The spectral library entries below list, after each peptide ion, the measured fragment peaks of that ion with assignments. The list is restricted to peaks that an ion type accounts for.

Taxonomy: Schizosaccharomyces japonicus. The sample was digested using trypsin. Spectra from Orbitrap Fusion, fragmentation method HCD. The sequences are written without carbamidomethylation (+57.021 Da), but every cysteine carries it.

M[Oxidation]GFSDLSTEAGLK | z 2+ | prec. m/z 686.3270
m=120.081;h=7.19 = Imm-F
m=177.069;h=5.05 = a2+
m=205.065;h=18.36 = b2+
m=288.134;h=7.41 = b3-CH4SO+
m=317.219;h=7.48 = y3+
m=324.137;h=6.12 = a3+
m=334.124;h=2.84 = b3-H2O+
m=352.133;h=39.55 = b3+
m=388.257;h=11.97 = y4+
m=421.154;h=4.90 = b4-H2O+
m=517.300;h=5.69 = y5+
m=536.181;h=3.03 = b5-H2O+
m=554.190;h=5.80 = b5+
m=618.345;h=13.70 = y6+
m=654.329;h=34.84 = precursor-CH4SO++
m=677.321;h=11.66 = precursor-H2O++
m=705.378;h=52.15 = y7+
m=818.460;h=40.38 = y8+
m=933.489;h=37.40 = y9+
m=1002.511;h=4.99 = y10-H2O+
m=1003.494;h=2.92 = y10-NH3+
m=1020.520;h=100.00 = y10+
m=1167.591;h=22.90 = y11+
m=1224.609;h=14.99 = y12+
Probability: 99%

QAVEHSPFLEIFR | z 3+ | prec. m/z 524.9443
m=110.071;h=7.44 = Imm-H
m=120.080;h=6.25 = Imm-F
m=274.133;h=6.85 = b5-H2O++
m=317.650;h=12.23 = b6-H2O++
m=322.186;h=13.15 = y2+
m=410.203;h=10.96 = b4-H2O+
m=435.271;h=34.78 = y3+
m=461.263;h=13.21 = y7++
m=518.942;h=11.02 = precursor-H2O+++
m=519.271;h=12.46 = precursor-NH3+++
m=546.305;h=8.43 = y4-H2O+
m=547.267;h=8.09 = b5-H2O+
m=548.249;h=14.96 = b5-NH3+
m=564.313;h=100.00 = y4+
m=634.292;h=14.39 = b6-H2O+
m=635.281;h=33.36 = b6-NH3+
m=677.399;h=62.32 = y5+
m=732.331;h=7.74 = b7-NH3+
m=824.466;h=30.80 = y6+
m=879.399;h=35.80 = b8-NH3+
m=921.515;h=53.47 = y7+
m=1008.547;h=12.27 = y8+
Probability: 99%

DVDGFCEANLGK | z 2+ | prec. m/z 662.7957
m=187.109;h=71.68 = a2+
m=204.135;h=16.12 = y2+
m=215.104;h=22.23 = b2+
m=414.239;h=23.79 = y4-NH3+
m=502.298;h=18.32 = y5+
m=631.346;h=38.04 = y6+
m=791.375;h=100.00 = y7+
m=995.467;h=61.14 = y9+
m=1110.495;h=77.63 = y10+
Probability: 99%

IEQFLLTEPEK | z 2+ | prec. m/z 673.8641
m=101.071;h=10.52 = Imm-Q
m=215.138;h=26.68 = a2+
m=243.134;h=43.50 = b2+
m=258.111;h=16.01 = EQ internal
m=371.192;h=33.42 = b3+
m=373.208;h=76.70 = y3+
m=484.245;h=29.43 = y4-H2O+
m=502.249;h=21.24 = y4+
m=543.796;h=59.78 = y9-H2O++
m=544.288;h=13.74 = y9-NH3++
m=603.301;h=76.07 = y5+
m=716.383;h=72.78 = y6+
m=829.468;h=89.80 = y7+
m=976.533;h=100.00 = y8+
m=1087.567;h=28.64 = y9-NH3+
m=1104.590;h=62.87 = y9+
m=1233.633;h=27.66 = y10+
Probability: 99%

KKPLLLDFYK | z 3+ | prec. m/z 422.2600
m=129.102;h=16.22 = b2++
m=310.177;h=55.98 = y2+
m=457.244;h=36.73 = y3+
m=563.388;h=28.33 = b5-NH3+
m=572.274;h=82.65 = y4+
m=685.358;h=100.00 = y5+
m=798.432;h=33.92 = y6+
Probability: 99%